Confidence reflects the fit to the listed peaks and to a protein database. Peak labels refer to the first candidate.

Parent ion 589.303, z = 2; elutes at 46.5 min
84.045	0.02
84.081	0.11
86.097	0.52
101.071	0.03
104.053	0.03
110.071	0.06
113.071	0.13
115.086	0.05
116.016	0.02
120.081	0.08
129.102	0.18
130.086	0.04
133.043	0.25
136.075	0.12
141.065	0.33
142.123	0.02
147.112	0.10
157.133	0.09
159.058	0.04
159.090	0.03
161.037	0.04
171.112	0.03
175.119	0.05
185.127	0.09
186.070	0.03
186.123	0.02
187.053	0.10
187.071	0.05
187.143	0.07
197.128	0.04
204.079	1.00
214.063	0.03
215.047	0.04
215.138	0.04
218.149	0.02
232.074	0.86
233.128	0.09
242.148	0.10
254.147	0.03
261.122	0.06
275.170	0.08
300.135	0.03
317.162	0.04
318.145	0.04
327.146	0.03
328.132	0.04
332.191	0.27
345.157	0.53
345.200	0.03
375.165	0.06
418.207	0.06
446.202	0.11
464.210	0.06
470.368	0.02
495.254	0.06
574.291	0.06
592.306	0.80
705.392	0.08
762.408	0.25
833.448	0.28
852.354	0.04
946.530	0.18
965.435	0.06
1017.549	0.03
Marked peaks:
- 147.11: y1 +K
- 218.15: y2 +A
- 275.17: y3 +G
- 332.19: y4 +G
- 495.25: y5 +Y
- 592.31: y6 +P
- 705.39: y7 +L
- 762.41: y8 +G
- 833.45: y9 +A
- 946.53: y10 +L
- 232.07: b2 +C[Carbamidomethyl]A
- 345.16: b3 +L
- 129.10: y1-H2O
- 130.09: y1-NH3
- 214.06: b2-H2O
- 327.15: b3-H2O
- 133.04: a1
- 204.08: a2
- 317.16: a3
- 157.13: int AL-CO
- 171.11: int GL
- 185.13: int AL
- 233.13: int PY-CO
- 242.15: int LAG
- 261.12: int PY
- 318.15: int PYG
- 375.17: int PYGG
- 446.20: int PYGGA
- 84.08: imm. K-NH3
- 86.10: imm. L/I
- 136.08: imm. Y
Peptide call: C[Carbamidomethyl]ALAGLPYGGAK (confidence 99%)
Mods: carbamidomethylation on C1
Calculated mass: 1176.5961 Da
Matched intensity: 79%
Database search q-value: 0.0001
Measured neutral mass: 1176.591 Da

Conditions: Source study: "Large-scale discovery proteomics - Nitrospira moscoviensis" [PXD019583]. The specimen is from Nitrospira moscoviensis. The sample: run type: fraction series; strain: M-1; genome: NZ_CP011801.1; material: cells; medium: NOB mineral salts medium with nitrite; setting: membrane bioreactor, steady state; extract: soluble protein fraction, high pH reversed-phase fractionated; fraction: high pH fraction 4. Digestion was done with trypsin. The data come from Q Exactive.